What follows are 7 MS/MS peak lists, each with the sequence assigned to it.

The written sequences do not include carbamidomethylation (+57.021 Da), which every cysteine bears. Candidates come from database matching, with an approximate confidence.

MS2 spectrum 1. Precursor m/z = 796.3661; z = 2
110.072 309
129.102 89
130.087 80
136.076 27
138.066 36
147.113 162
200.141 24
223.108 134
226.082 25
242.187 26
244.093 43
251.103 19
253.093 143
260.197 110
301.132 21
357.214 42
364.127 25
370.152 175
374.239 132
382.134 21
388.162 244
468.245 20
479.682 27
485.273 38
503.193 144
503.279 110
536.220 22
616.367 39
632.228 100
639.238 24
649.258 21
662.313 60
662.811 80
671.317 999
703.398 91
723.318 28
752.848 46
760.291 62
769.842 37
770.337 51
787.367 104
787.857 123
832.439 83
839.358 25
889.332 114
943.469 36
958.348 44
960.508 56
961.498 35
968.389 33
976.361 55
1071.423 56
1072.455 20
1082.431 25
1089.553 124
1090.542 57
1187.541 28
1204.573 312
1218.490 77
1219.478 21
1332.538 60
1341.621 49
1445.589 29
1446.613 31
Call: SYHDEQESIENLK (confidence 0.99)
Theoretical neutral mass: 1590.7162 Da
From protein: Ancillary SecYEG translocon subunit (C7S16_0919, A0AAW9CWU6)
Taxon: Burkholderia thailandensis
Observed mass: 1590.718 Da
Matched peaks: 147.11 = y1, 260.20 = y2, 374.24 = y3, 503.28 = y4, 616.37 = y5, 703.40 = y6, 832.44 = y7, 960.51 = y8, 1089.55 = y9, 1204.57 = y10, 1341.62 = y11, 671.32 = y11++, 752.85 = y12++, 251.10 = b2, 388.16 = b3, 503.19 = b4, 632.23 = b5, 760.29 = b6, 889.33 = b7, 976.36 = b8, 1218.49 = b10, 1332.54 = b11, 723.32 = b12++, 129.10 = y1-H2O, 130.09 = y1-NH3, 242.19 = y2-H2O, 357.21 = y3-NH3, 485.27 = y4-H2O, 943.47 = y8-NH3, 1187.54 = y10-NH3, 662.31 = y11-H2O++, 662.81 = y11-NH3++, 370.15 = b3-H2O, 958.35 = b8-H2O, 479.68 = b8-H2O++, 1071.42 = b9-H2O, 536.22 = b9-H2O++, 223.11 = a2, 787.37 = parent-H2O++, 787.86 = parent-NH3++, 226.08 = internal-EN-H2O, 244.09 = internal-EN, 253.09 = internal-HD, 301.13 = internal-YH, 364.13 = internal-HDE-H2O, 382.13 = internal-HDE, 110.07 = immonium H, 136.08 = immonium Y

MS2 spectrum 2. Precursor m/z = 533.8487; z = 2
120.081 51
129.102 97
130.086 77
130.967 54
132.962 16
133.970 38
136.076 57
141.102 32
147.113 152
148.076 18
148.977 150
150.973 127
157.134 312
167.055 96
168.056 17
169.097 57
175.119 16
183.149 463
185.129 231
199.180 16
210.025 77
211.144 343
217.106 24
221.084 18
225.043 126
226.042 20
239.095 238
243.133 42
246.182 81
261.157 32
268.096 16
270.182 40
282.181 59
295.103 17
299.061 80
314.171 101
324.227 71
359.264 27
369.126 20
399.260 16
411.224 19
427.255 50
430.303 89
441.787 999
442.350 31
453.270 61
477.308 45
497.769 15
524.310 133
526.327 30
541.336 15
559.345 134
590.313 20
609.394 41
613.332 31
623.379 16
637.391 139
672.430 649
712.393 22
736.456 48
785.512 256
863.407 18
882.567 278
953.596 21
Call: IAPLLEALVK (confidence 0.99)
Theoretical neutral mass: 1065.6798 Da
From protein: N-formylglutamate deformylase (hutG, A0AAW9D0L0)
Taxon: Burkholderia thailandensis
Observed mass: 1065.683 Da
Matched peaks: 147.11 = y1, 246.18 = y2, 359.26 = y3, 430.30 = y4, 559.35 = y5, 672.43 = y6, 785.51 = y7, 882.57 = y8, 441.79 = y8++, 953.60 = y9, 477.31 = y9++, 185.13 = b2, 282.18 = b3, 637.39 = b6, 129.10 = y1-H2O, 130.09 = y1-NH3, 541.34 = y5-H2O, 157.13 = a2, 609.39 = a6, 141.10 = internal-AP-CO, 169.10 = internal-AP, 183.15 = internal-PL-CO, 211.14 = internal-PL, 243.13 = internal-LE, 314.17 = internal-LEA, 324.23 = internal-PLL, 427.26 = internal-LLEA, 453.27 = internal-PLLE, 524.31 = internal-PLLEA

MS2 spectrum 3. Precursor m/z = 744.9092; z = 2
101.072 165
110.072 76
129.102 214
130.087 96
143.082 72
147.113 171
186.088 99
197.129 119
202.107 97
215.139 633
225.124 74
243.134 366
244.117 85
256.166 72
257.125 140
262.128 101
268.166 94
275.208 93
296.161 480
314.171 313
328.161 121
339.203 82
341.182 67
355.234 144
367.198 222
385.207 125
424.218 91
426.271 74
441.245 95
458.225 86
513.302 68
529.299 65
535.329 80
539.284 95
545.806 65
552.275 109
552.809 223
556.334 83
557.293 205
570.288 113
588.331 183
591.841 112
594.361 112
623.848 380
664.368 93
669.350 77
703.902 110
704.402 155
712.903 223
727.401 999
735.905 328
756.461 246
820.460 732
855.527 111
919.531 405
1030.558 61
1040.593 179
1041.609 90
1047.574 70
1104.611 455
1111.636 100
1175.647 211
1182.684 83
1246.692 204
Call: EIAAGQVGVEM[Oxidation]LKK (confidence 0.99)
Theoretical neutral mass: 1487.8018 Da
From protein: DNA-directed RNA polymerase subunit omega (rpoZ, Q2SY71)
Taxon: Burkholderia thailandensis
Observed mass: 1487.804 Da
Matched peaks: 147.11 = y1, 275.21 = y2, 535.33 = y4, 664.37 = y5, 820.46 = y7, 919.53 = y8, 1104.61 = y10, 552.81 = y10++, 1175.65 = y11, 588.33 = y11++, 1246.69 = y12, 623.85 = y12++, 243.13 = b2, 314.17 = b3, 385.21 = b4, 570.29 = b6, 669.35 = b7, 129.10 = y1-H2O, 130.09 = y1-NH3, 756.46 = y7-CH4SO, 855.53 = y8-CH4SO, 1030.56 = y9-NH3, 1182.68 = y12-CH4SO, 225.12 = b2-H2O, 296.16 = b3-H2O, 367.20 = b4-H2O, 424.22 = b5-H2O, 552.28 = b6-H2O, 215.14 = a2, 735.91 = parent-H2O++, 143.08 = internal-AA, 186.09 = internal-GQ, 256.17 = internal-IAA, 257.13 = internal-AGQ, 328.16 = internal-AAGQ, 101.07 = immonium Q

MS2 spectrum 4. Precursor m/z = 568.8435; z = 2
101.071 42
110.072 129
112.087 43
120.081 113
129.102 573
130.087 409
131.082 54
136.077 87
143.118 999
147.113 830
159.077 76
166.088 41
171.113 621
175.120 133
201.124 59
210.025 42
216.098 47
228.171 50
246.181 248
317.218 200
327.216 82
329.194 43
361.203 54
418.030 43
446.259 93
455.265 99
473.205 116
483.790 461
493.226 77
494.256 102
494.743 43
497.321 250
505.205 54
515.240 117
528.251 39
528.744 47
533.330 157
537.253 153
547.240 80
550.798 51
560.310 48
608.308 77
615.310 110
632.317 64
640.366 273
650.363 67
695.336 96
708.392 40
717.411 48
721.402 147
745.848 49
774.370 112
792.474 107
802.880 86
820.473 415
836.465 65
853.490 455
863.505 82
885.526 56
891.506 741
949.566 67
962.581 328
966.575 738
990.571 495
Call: AVIGRPPEAVK (confidence 0.99)
Theoretical neutral mass: 1135.6713 Da
From protein: Arsenate reductase (arsC, A0AAW9CV31)
Taxon: Burkholderia thailandensis
Observed mass: 1135.672 Da
Matched peaks: 147.11 = y1, 246.18 = y2, 317.22 = y3, 446.26 = y4, 640.37 = y6, 853.49 = y8, 966.58 = y9, 483.79 = y9++, 533.33 = y10++, 171.11 = b2, 497.32 = b5, 820.47 = b8, 891.51 = b9, 990.57 = b10, 129.10 = y1-H2O, 130.09 = y1-NH3, 228.17 = y2-H2O, 836.47 = y8-NH3, 143.12 = a2, 792.47 = a8, 863.51 = a9, 962.58 = a10, 327.22 = internal-IGR, 112.09 = immonium R-NH3

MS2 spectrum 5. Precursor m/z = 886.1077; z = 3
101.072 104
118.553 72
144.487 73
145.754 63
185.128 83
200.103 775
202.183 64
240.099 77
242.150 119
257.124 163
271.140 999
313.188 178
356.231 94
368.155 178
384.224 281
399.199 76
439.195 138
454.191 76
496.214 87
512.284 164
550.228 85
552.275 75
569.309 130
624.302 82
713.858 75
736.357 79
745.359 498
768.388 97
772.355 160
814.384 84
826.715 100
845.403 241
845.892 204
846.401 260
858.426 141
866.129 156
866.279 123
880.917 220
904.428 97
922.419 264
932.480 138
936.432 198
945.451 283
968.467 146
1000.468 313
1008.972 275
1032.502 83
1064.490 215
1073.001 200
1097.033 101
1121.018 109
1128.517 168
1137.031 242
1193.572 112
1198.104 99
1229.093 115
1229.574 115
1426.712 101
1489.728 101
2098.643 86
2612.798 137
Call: AQALQQQQAAEPAAEAKPM[Oxidation]HEQHK (confidence 0.90)
Theoretical neutral mass: 2655.2823 Da
From protein: Uncharacterized protein (C7S16_0406, A0AAW9CYI0)
Taxon: Burkholderia thailandensis
Observed mass: 2655.301 Da
Matched peaks: 922.42 = y7, 1489.73 = y13, 745.36 = y13++, 845.40 = y15++, 880.92 = y16++, 1008.97 = y18++, 1073.00 = y19++, 1137.03 = y20++, 1193.57 = y21++, 1229.09 = y22++, 200.10 = b2, 271.14 = b3, 384.22 = b4, 512.28 = b5, 768.39 = b7, 1032.50 = y8-H2O, 552.28 = y9-H2O++, 736.36 = y13-H2O++, 936.43 = y17-NH3++, 1000.47 = y18-NH3++, 1064.49 = y19-NH3++, 1128.52 = y20-NH3++, 185.13 = internal-AL, 242.15 = internal-LQ, 257.12 = internal-QQ, 399.20 = internal-QQAA

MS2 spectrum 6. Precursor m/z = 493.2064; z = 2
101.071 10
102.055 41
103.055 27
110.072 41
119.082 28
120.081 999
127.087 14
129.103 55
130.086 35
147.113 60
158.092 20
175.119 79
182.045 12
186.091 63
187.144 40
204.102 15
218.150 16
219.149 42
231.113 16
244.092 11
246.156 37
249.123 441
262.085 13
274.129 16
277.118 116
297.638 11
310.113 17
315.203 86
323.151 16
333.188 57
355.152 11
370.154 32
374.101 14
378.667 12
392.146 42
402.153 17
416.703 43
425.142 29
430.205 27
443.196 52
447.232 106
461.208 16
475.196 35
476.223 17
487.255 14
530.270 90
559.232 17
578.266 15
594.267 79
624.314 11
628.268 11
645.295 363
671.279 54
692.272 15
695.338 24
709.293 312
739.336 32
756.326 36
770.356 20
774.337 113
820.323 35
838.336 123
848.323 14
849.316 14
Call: FEDM[Oxidation]NSAR (confidence 0.99)
Theoretical neutral mass: 984.3971 Da
From protein: Sporulation related domain protein (C7S16_3148, A0AAW9CWW9)
Taxon: Burkholderia thailandensis
Observed mass: 984.398 Da
Matched peaks: 175.12 = y1, 246.16 = y2, 333.19 = y3, 447.23 = y4, 594.27 = y5, 297.64 = y5++, 709.29 = y6, 355.15 = y6++, 838.34 = y7, 277.12 = b2, 392.15 = b3, 158.09 = y1-NH3, 430.21 = y4-NH3, 530.27 = y5-CH4SO, 645.30 = y6-CH4SO, 692.27 = y6-NH3, 323.15 = y6-CH4SO++, 774.34 = y7-CH4SO, 820.32 = y7-H2O, 249.12 = a2, 461.21 = parent-CH4SO++, 262.09 = internal-M[Oxidation]N, 102.06 = immonium E, 120.08 = immonium F

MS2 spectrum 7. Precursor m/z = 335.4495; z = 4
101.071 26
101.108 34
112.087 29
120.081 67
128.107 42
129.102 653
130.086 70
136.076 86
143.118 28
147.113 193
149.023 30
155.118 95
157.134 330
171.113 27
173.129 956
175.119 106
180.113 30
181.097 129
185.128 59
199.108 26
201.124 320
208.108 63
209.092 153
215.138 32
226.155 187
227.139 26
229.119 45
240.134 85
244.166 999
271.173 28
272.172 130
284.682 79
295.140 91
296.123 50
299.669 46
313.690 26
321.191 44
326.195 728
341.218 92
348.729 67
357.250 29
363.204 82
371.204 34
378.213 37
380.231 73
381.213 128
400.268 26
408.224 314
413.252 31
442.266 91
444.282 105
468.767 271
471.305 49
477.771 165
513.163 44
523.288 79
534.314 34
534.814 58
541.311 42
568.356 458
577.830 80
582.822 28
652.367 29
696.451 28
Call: ALSIEEKPAKPR (confidence 0.99)
Theoretical neutral mass: 1337.7667 Da
Observed mass: 1337.769 Da
Matched peaks: 175.12 = y1, 272.17 = y2, 400.27 = y3, 471.31 = y4, 568.36 = y5, 284.68 = y5++, 696.45 = y6, 348.73 = y6++, 413.25 = y7++, 477.77 = y8++, 577.83 = y10++, 185.13 = b2, 534.31 = b10++, 468.77 = y8-H2O++, 157.13 = a2, 244.17 = a3, 101.11 = immonium K, 112.09 = immonium R-NH3

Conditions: Organisms in this study: Homo sapiens and Burkholderia thailandensis. The study applies BONCAT labelling (azidonorleucine incorporated through an engineered methionyl-tRNA synthetase, then biotin click chemistry and streptavidin enrichment) to Burkholderia thailandensis. It profiles the bacterial proteome during infection of A549 human lung epithelial cells and compares it with bacterial monoculture in LB. Input lysates and enriched eluates were analysed, with three biological replicates per condition for the quantitative comparison. The proteins underwent trypsin digestion. Spectra were acquired on Q Exactive.